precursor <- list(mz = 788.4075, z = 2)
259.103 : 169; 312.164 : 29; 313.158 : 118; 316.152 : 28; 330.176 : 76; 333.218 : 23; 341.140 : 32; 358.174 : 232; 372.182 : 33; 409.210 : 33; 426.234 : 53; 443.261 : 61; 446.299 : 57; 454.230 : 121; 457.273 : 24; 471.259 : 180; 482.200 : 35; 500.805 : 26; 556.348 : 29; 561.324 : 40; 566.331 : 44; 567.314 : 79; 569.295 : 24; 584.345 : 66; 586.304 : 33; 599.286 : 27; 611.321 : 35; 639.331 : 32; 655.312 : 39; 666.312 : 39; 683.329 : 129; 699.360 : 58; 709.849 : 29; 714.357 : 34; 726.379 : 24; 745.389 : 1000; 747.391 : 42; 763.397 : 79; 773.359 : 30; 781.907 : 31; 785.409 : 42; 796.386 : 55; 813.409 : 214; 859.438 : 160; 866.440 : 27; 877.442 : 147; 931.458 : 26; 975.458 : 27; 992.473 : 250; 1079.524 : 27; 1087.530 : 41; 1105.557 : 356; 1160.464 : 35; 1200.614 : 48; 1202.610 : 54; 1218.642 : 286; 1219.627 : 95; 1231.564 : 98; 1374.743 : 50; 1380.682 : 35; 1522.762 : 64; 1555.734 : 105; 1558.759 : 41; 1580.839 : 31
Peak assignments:
259.103	b3
316.152	int(DLS)
330.176	a4
333.218	y3
341.140	b4-NH3
358.174	b4
443.261	a5
446.299	y4
454.230	b5-NH3
471.259	b5
556.348	a6
561.324	y5
566.331	b6-H2O
567.314	b6-NH3
584.345	b6
699.360	b7
745.389	y6-H2O
763.397	y6
796.386	b8-NH3
813.409	b8
859.438	y7-H2O
877.442	y7
975.458	y8-NH3
992.473	y8
1087.530	y9-H2O
1105.557	y9
1200.614	y10-H2O
1218.642	y10
1374.743	y12
Suggested sequence: SNGVILDNW[Oxidation]DLSVK (90%)
Elemental formula: C69H110N18O24 | Monoisotopic mass: 1574.7940 Da | Bonds covered: 10 of 13 | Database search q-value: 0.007 | From protein: Chemotaxis protein MotB (SAMN05444388_11065, A0A1M5SNU0) | Location: 194-207 | Protein's organism: Flavobacterium johnsoniae | Measured neutral mass: 1574.800 Da

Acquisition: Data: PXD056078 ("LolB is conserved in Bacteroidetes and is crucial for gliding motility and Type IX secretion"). The sample analysed here came from Flavobacterium johnsoniae. Membranes pelleted by ultracentrifugation, inner membrane solubilized with N-lauroylsarcosine; FASP trypsin digestion; nanoElute2 60 min gradient, C18 25 cm column; timsTOF Pro PASEF; PEAKS label-free quantification. The enzyme used for digestion was trypsin. Spectra from timsTOF Pro.